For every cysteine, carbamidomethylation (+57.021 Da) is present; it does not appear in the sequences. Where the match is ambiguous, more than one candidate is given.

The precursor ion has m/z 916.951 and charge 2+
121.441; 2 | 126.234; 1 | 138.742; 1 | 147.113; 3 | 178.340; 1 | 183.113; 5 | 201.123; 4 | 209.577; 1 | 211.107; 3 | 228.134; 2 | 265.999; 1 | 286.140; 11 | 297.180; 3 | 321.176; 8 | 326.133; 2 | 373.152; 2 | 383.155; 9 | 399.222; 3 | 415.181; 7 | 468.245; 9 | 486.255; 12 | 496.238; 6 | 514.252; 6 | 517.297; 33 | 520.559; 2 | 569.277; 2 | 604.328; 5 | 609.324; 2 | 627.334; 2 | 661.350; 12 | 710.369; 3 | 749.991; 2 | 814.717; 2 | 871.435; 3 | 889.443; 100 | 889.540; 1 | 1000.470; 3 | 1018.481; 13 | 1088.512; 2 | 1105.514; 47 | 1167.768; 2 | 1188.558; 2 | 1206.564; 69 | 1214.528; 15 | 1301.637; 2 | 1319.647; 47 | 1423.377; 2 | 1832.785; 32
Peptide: EVDGLLTSEPMGSPVSSK (very strong, 99%)
Molecular formula: C77H129N19O30S
Theoretical neutral mass: 1831.8873 Da
Bonds covered: 10 of 17
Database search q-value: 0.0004
From protein: Ataxin-2-like protein (ATXN2L, Q8WWM7)
Position in protein: 582-599
Taxon: Homo sapiens
Labelled peaks:
| m/z | ion |
|---|---|
| 889.443 | y9 |
| 1206.564 | y12 |
| 1105.514 | y11 |
| 1319.647 | y13 |
| 517.297 | y5 |
| 1018.481 | y10 |
| 661.350 | y7 |
| 486.255 | a5 |
| 286.140 | DGL internal |
| 383.155 | b4-H2O |
| 321.176 | y3 |
| 415.181 | TSEP internal |
| 514.252 | b5 |
| 496.238 | b5-H2O |
| 604.328 | y6 |
| 201.123 | a2 |
| 1000.470 | y10-H2O |
| 211.107 | b2-H2O |
| 710.369 | b7-H2O |
| 871.435 | y9-H2O |
| 399.222 | DGLL internal |
| 147.113 | y1 |
| 1188.558 | y12-H2O |
| 609.324 | b6-H2O |
| 627.334 | b6 |
| 1301.637 | y13-H2O |
| 569.277 | PMGSPV internal |
| 373.152 | PMGS internal |
| 326.133 | b3-H2O |

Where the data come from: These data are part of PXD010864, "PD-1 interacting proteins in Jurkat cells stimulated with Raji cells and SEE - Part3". Sample from Homo sapiens. Conditions of this sample: strain: Jurkat T cells with Raji B cells; material: cell lysate; extract: Strep-Tactin affinity purification of PD-1 complexes. Peptides were produced with trypsin as the protease. The peptides were measured on Orbitrap Fusion Lumos. The peak lists were processed by MaxQuant, which moves fragments of known charge to their 1+ m/z.